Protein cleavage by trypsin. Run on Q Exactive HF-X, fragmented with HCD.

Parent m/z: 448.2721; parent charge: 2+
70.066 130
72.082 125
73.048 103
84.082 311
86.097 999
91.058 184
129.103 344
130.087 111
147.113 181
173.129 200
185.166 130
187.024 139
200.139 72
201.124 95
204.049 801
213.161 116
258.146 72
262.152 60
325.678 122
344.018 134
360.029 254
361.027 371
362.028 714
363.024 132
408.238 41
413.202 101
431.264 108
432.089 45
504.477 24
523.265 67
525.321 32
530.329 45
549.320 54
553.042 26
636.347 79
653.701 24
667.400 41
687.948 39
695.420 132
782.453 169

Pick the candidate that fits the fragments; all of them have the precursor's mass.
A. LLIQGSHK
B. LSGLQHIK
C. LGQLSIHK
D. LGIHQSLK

Answer B: LSGLQHIK. Count the b and y ions that match: 2 for A, 6 for B, 2 for C and 4 for D.

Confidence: almost certain, 99%
Ion assignments:
imm. K-NH3 84.082
imm. L/I 86.097
y1-H2O 129.103
y1-NH3 130.087
y1 147.113
a2 173.129
b2 201.124
b3 258.146
b6 636.347
y6 695.420
y7 782.453